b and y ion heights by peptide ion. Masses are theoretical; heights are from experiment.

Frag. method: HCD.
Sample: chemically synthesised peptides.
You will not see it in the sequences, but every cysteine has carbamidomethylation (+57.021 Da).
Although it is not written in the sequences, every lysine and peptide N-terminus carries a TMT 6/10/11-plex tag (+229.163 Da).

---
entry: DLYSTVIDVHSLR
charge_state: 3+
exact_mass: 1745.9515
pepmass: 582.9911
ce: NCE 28
peakList:
  175.119: 7  # y1
  256.651: 26  # y4++
  288.203: 4  # y2
  306.185: 35  # y5++
  363.698: 22  # y6++
  375.235: 30  # y3
  420.240: 45  # y7++
  458.281: 18  # b2
  469.775: 16  # y8++
  512.294: 60  # y4
  520.298: 5  # y9++
  563.814: 3  # y10++
  611.362: 36  # y5
  621.345: 33  # b3
  686.869: 10  # b10++
  708.377: 24  # b4
  726.389: 100  # y6
  809.424: 73  # b5
  839.473: 90  # y7
  908.493: 52  # b6
  938.542: 17  # y8
  1021.577: 8  # b7
  1136.604: 19  # b8
  1235.672: 8  # b9

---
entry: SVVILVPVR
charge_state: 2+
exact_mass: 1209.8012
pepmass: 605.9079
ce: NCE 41
peakList:
  175.119: 70  # y1
  274.187: 2  # y2
  317.202: 35  # b1
  371.240: 32  # y3
  416.271: 37  # b2
  470.309: 12  # y4
  515.339: 73  # b3
  583.393: 14  # y5
  628.423: 100  # b4
  696.477: 16  # y6
  741.507: 76  # b5
  795.545: 23  # y7
  840.576: 23  # b6
  894.614: 16  # y8

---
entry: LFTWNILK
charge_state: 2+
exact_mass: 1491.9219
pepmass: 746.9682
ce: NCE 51
peakList:
  343.254: 100  # b1
  376.276: 35  # y1
  489.360: 20  # y2
  490.323: 52  # b2
  591.370: 33  # b3
  602.444: 5  # y3
  716.487: 3  # y4
  777.450: 6  # b4
  891.493: 9  # b5

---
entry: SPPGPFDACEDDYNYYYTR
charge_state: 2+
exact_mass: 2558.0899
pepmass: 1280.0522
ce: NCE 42
peakList:
  175.119: 61  # y1
  276.167: 21  # y2
  317.202: 100  # b1
  414.255: 11  # b2
  439.230: 23  # y3
  568.329: 22  # b4
  602.293: 28  # y4
  765.357: 19  # y5
  812.450: 7  # b6
  874.331: 4  # y13++
  879.400: 16  # y6
  927.477: 14  # b7
  1042.463: 79  # y7
  1157.490: 34  # y8
  1272.517: 8  # y9
  1401.559: 6  # y10
  1561.590: 6  # y11
  1632.627: 9  # y12

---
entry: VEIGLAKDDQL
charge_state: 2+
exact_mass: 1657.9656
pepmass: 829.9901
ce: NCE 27
peakList:
  329.239: 12  # b1
  458.281: 15  # b2
  571.365: 12  # b3
  585.387: 6  # b7++
  628.387: 4  # b4
  642.900: 33  # b8++
  700.414: 100  # b9++
  741.471: 6  # b5
  764.443: 25  # b10++
  812.508: 4  # b6
  847.472: 4  # y5
  918.509: 4  # y6
  1031.593: 2  # y7
  1088.615: 10  # y8
  1201.699: 8  # y9
  1330.742: 8  # y10